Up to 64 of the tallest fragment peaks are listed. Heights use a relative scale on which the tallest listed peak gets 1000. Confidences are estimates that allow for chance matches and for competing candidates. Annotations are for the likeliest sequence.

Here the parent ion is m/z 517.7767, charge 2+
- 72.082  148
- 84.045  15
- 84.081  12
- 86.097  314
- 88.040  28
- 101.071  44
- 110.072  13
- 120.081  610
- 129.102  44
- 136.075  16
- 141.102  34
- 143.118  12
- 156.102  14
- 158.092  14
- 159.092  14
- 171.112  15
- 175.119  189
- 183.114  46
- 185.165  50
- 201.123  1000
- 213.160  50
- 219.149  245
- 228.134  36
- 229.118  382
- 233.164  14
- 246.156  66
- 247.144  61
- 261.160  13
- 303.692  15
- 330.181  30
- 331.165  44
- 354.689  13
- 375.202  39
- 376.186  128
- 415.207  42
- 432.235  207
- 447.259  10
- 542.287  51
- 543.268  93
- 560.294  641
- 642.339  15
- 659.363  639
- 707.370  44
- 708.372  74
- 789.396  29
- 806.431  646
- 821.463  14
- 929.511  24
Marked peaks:
72.082 → Imm-V
84.045 → Imm-Q-NH3
86.097 → Imm-L/I
88.040 → a1
101.071 → Imm-Q
120.081 → Imm-F
158.092 → y1-NH3
159.092 → Imm-W
175.119 → y1
201.123 → a2
219.149 → internal FV-CO
228.134 → internal VQ
229.118 → b2
233.164 → internal LF-CO
246.156 → y2
247.144 → internal FV
261.160 → internal LF
330.181 → y5²⁺
375.202 → internal FVQ
376.186 → b3
415.207 → y3-NH3
432.235 → y3
542.287 → y4-H2O
543.268 → y4-NH3
560.294 → y4
642.339 → y5-NH3
659.363 → y5
789.396 → b6
806.431 → y6
Rank 1: DLFVQWAR - 0.99
PTMs: none
Calculated monoisotopic mass: 1033.5345 Da
Precursor error: +4.2 ppm
Backbone bonds with an ion: 6 of 7
Order not shown by the fragments: D1-L2

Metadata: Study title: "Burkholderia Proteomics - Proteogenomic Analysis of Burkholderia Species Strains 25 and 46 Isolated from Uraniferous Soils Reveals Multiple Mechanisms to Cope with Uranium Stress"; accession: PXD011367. Organism of origin: Burkholderia sp. H5.7(2011). Sample details: strain: SRS-46; genome: SAMN08567954; material: cells; treatment: untreated (no uranium); dose: 0 µM uranium; time: 1 day; medium: 4 M medium with 0.04% yeast extract. Cleaved with trypsin. Acquired on Q Exactive.